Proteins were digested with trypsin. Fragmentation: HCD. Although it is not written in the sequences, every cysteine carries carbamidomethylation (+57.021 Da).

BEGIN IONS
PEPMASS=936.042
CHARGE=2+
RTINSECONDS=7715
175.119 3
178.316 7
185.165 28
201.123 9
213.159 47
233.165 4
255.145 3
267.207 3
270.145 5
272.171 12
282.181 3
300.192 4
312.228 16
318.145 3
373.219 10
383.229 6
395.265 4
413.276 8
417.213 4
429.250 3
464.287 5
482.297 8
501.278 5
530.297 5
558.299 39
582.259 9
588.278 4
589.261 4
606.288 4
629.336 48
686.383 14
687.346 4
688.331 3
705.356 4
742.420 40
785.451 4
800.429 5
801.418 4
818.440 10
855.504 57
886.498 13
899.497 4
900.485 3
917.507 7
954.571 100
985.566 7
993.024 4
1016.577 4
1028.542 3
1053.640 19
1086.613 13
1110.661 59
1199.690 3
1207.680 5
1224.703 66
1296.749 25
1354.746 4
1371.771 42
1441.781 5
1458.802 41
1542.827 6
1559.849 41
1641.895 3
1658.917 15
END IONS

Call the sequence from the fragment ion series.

The precursor appears at m/z 936.042 with charge 2+; its neutral mass is 1870.069 Da.

We read the y series from the C-terminus, starting from water plus a proton (19.018):
y1 175.119: +156.101 = R
y2 272.171: +97.052 = P
y3 373.219: +101.048 = T
y4 501.278: +128.059 = Q
y5 558.299: +57.021 = G
y6 629.336: +71.037 = A
y7 742.420: +113.084 = L/I
y8 855.504: +113.084 = L/I
y9 954.571: +99.067 = V
y10 1053.640: +99.069 = V
y11 1110.661: +57.021 = G
y12 1224.703: +114.042 = N
y13 1371.771: +147.068 = F
y14 1458.802: +87.031 = S
y15 1559.849: +101.047 = T
y16 1658.917: +99.068 = V
Remainder from the last y ion to MH+: 212.16 = a gap that could be L/I + V

Take a proton (1.007) as the start and read the b series from the N-terminus:
b2 213.159: +212.152 = a gap that could be L/I + V
b3 312.228: +99.069 = V
b4 413.276: +101.048 = T
b(n) 818.440: +405.164 = unidentified residues
b(n) 917.507: +99.067 = V
b(n) 1016.577: +99.070 = V

From these steps alone: [212.152 Da]VTSFNGVVLLAGQTPR. Mass does not tell L from I, so L stands for either.

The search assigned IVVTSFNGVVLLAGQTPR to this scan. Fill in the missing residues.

- IV: calculated 212.152, observed 212.152
Whole peptide: calculated 1870.068 Da, measured 1870.069.

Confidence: confident
Labelled peaks: 175.119 y1, 272.171 y2, 373.219 y3, 501.278 y4, 558.299 y5, 629.336 y6, 742.420 y7, 855.504 y8, 954.571 y9, 1053.640 y10, 1110.661 y11, 1224.703 y12, 1371.771 y13, 1458.802 y14, 1559.849 y15, 1658.917 y16, 213.159 b2, 312.228 b3, 413.276 b4, 818.440 b8, 917.507 b9, 1016.577 b10, 255.145 y2-NH3, 1207.680 y12-NH3, 1354.746 y13-NH3, 1441.781 y14-NH3, 1542.827 y15-NH3, 1641.895 y16-NH3, 395.265 b4-H2O, 482.297 b5-H2O, 800.429 b8-H2O, 801.418 b8-NH3, 899.497 b9-H2O, 900.485 b9-NH3, 1296.749 b13-NH3, 185.165 a2, 201.123 int. VT, 282.181 int. VVT-H2O, 300.192 int. VVT